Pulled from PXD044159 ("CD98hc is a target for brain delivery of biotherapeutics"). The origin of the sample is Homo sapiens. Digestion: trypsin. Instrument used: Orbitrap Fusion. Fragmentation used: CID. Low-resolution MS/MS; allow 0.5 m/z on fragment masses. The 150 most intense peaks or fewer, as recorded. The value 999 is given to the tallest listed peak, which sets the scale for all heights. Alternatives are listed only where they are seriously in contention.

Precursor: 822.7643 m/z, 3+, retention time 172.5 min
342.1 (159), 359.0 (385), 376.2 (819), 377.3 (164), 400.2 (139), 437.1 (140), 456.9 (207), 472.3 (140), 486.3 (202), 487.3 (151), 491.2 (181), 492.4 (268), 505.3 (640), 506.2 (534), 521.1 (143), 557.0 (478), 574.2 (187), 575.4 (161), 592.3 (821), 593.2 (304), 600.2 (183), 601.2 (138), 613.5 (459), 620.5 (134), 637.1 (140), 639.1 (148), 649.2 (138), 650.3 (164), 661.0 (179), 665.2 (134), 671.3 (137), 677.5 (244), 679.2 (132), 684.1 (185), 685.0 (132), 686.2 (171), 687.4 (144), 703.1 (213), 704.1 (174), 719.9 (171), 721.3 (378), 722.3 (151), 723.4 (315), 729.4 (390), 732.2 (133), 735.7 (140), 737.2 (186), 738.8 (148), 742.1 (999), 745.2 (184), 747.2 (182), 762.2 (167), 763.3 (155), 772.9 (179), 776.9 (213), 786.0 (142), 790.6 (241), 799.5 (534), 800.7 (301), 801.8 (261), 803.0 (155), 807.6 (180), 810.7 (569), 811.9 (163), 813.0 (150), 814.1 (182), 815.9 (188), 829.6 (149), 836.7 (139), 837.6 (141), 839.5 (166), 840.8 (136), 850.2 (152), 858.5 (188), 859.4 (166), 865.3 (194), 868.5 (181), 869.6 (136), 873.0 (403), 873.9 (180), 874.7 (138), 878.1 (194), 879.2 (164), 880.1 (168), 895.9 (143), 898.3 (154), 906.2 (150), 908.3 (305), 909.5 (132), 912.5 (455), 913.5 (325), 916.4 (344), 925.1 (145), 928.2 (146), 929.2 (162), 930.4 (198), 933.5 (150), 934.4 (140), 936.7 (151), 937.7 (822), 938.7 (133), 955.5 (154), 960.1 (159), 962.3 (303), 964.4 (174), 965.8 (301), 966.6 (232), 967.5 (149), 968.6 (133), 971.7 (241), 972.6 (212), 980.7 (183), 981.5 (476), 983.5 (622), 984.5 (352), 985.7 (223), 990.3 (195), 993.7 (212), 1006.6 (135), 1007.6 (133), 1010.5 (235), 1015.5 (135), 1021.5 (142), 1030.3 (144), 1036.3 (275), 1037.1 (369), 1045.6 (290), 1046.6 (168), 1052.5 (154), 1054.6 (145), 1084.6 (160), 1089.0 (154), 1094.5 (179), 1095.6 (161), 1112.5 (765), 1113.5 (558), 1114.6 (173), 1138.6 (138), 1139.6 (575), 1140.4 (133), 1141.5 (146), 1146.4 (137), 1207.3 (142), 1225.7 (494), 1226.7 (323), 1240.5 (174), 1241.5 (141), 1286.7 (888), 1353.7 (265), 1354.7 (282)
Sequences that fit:
  [+229.1629]-ELQAQIAELQEDFESEK[+229.1629] selected as M+1 (confidence 85%)
  [+229.1629]-ELQAQ[+0.9840]IAELQEDFESEK[+229.1629] (confidence 5%)
The 1 Da shift has two readings: isotope or deamidation.
Mods: a TMT 6/10/11-plex tag on the N-terminus and a TMT 6/10/11-plex tag on K17
Formula: C102[13C]8H175N23[15N]2O38
Calculated monoisotopic mass: 2464.2739 Da
Explained intensity: 34%
Backbone bonds with an ion: 13 of 16
Source protein: Myosin-10 (MYH10, P35580)
Fragment annotation for the first candidate: [(376.2, "y1"), (505.3, "y2"), (592.3, "y3"), (721.3, "y4"), (868.5, "y5"), (1112.5, "y7"), (1240.5, "y8"), (933.5, "y14^2+"), (359.0, "b1"), (472.3, "b2"), (671.3, "b4"), (912.5, "b6"), (557.0, "b8^2+"), (1225.7, "b9"), (613.5, "b9^2+"), (799.5, "b12^2+"), (873.0, "b13^2+"), (937.7, "b14^2+"), (574.2, "y3-H2O"), (677.5, "b10^2+ or y9^2+"), (742.1, "b11^2+ or y10^2+"), (983.5, "b7 or y6"), (1353.7, "y9 or b10"), (377.3, "y1 isotope"), (593.2, "y3 isotope"), (722.3, "y4 isotope"), (913.5, "b6 isotope"), (1113.5, "y7 isotope"), (1226.7, "b9 isotope"), (1241.5, "y8 isotope")]